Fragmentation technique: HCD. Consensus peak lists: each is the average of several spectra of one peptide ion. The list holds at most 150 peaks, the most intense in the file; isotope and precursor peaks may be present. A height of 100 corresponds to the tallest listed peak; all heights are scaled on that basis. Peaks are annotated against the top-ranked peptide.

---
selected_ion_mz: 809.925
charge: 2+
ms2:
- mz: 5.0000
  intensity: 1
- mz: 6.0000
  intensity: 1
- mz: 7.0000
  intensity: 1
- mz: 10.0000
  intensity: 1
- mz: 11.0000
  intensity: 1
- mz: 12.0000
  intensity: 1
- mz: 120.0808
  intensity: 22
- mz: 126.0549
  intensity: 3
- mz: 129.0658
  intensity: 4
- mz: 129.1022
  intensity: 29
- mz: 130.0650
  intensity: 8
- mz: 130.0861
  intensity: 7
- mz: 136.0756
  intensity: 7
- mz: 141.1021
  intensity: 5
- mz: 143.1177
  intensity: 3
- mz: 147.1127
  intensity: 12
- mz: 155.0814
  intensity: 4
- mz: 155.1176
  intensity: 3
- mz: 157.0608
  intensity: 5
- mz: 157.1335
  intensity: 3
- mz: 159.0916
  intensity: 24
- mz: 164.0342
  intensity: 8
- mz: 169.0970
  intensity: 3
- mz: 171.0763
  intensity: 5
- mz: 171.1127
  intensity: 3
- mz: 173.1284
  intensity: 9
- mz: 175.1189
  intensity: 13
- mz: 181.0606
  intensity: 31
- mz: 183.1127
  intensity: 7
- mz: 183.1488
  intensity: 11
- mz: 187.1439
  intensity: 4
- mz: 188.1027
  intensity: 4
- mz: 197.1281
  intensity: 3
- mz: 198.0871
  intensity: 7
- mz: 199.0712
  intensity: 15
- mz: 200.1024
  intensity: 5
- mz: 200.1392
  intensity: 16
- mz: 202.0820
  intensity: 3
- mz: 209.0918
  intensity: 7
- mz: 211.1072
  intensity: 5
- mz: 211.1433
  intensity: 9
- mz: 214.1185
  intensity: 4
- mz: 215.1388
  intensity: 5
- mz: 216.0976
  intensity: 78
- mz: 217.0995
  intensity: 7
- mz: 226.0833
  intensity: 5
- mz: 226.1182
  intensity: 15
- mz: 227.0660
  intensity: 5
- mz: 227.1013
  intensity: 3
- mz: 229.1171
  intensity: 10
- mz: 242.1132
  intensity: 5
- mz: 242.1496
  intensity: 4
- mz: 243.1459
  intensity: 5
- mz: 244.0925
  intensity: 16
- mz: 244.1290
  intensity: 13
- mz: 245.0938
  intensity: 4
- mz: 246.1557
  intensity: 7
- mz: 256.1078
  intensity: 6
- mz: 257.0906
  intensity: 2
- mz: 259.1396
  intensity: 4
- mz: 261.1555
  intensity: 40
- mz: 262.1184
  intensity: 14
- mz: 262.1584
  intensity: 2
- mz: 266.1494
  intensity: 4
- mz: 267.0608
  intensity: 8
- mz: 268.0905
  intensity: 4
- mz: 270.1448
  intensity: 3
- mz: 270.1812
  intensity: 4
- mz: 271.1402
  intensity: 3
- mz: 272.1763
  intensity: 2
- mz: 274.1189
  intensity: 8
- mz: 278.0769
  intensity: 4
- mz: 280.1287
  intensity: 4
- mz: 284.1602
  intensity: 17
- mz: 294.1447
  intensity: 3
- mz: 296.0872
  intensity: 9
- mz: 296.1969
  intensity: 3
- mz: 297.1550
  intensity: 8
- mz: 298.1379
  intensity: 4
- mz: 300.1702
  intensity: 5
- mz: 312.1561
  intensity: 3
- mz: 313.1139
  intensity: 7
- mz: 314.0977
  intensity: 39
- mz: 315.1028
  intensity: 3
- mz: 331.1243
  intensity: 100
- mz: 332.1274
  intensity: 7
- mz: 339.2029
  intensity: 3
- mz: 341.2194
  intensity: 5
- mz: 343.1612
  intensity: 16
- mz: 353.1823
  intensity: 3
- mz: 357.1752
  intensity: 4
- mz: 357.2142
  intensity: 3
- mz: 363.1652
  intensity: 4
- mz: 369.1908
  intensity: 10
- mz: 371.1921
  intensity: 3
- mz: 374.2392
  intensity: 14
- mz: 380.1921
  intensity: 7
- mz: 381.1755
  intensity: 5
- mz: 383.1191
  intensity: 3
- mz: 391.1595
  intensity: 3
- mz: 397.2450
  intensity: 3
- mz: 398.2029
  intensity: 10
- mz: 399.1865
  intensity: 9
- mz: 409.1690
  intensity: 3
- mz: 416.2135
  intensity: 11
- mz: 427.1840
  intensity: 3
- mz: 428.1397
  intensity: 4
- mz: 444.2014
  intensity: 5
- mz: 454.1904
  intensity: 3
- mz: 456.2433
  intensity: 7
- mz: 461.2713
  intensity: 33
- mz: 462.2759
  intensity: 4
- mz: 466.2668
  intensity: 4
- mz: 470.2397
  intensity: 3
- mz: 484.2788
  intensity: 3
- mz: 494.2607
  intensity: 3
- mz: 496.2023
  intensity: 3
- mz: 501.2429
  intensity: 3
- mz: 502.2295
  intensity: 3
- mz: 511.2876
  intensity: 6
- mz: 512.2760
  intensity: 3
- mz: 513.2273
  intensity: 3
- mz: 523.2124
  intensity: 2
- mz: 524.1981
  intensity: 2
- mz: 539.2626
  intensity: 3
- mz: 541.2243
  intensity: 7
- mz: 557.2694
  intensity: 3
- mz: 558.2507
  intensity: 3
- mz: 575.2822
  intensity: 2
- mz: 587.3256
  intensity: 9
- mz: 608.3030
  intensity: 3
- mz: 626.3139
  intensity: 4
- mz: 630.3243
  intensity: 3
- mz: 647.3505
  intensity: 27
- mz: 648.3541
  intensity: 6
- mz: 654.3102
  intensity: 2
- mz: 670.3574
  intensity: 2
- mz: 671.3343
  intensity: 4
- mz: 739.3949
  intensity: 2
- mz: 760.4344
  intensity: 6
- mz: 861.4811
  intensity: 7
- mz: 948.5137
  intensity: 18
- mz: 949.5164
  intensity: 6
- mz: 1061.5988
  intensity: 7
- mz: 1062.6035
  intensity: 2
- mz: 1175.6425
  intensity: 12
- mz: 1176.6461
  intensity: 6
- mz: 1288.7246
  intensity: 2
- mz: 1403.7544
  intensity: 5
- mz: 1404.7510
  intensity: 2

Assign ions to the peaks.
mz,ion
147.1127,y1 +K
261.1555,y2 +N
374.2392,y3 +L
461.2713,y4 +S
647.3505,y5 +W
760.4344,y6 +I
861.4811,y7 +T
948.5137,y8 +S
1061.5988,y9 +L
1175.6425,y10 +N
1288.7246,y11 +I
1403.7544,y12 +D
216.0976,b2 +SQ
331.1243,b3 +D
558.2507,b5 +IN
671.3343,b6 +L
129.1022,y1-H2O
130.0861,y1-NH3
243.1459,y2-H2O
244.1290,y2-NH3
357.2142,y3-NH3
630.3243,y5-NH3
198.0871,b2-H2O
199.0712,b2-NH3
313.1139,b3-H2O
314.0977,b3-NH3
427.1840,b4-NH3
541.2243,b5-NH3
654.3102,b6-NH3
188.1027,a2
187.1439,int TI-CO
197.1281,int TI-H2O
215.1388,int TI
229.1171,int DI
244.0925,int QD
256.1078,int WS-H2O
272.1763,int IW-CO
274.1189,int WS
300.1702,int IW
341.2194,int INL
343.1612,int DIN
357.1752,int QDI
416.2135,int NLST
456.2433,int DINL
501.2429,int WSLN
159.0916,Imm-W
217.0995,b2+i
245.0938,int QD+i
262.1584,y2+i
315.1028,b3-NH3+i
332.1274,b3+i
462.2759,y4+i
648.3541,y5+i
949.5164,y8+i
1062.6035,y9+i
1176.6461,y10+i
1404.7510,y12+i

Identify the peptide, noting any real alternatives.
SQDINLSTIWSLNK (99%)